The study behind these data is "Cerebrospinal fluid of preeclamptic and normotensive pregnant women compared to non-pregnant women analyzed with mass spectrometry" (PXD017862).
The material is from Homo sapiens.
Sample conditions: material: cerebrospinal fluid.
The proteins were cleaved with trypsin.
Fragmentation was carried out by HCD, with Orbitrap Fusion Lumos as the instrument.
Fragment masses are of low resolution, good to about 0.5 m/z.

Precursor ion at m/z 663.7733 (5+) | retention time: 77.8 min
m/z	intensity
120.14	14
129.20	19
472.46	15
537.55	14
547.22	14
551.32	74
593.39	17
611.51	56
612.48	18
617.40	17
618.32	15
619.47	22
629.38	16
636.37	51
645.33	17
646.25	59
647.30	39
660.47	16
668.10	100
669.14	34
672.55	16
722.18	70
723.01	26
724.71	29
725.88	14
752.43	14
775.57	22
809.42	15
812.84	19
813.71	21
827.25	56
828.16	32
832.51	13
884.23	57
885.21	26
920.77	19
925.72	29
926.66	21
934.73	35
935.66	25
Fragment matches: 472.46: y9 2+; 611.51: y11 2+ +FM; 668.10: y12 2+ +I; 724.71: y13 2+ +I; 672.55: b11 2+; 722.18: b12 2+ +V; 827.25: b14 2+ +PL; 884.23: b15 2+ +N; 934.73: b16 2+ +T; 129.20: y1-H2O; 925.72: b16-H2O 2+; 660.47: prec-H2O 5+; 120.14: Imm-F
Likeliest peptide: ANRPFLVFIREVPLNTIIFMGRVANPCVK [90%]
Molecular formula: C153H248N42O36S2
Monoisotopic mass: 3313.8308 Da
Error: -0.2 ppm
Bonds covered: 8 of 28
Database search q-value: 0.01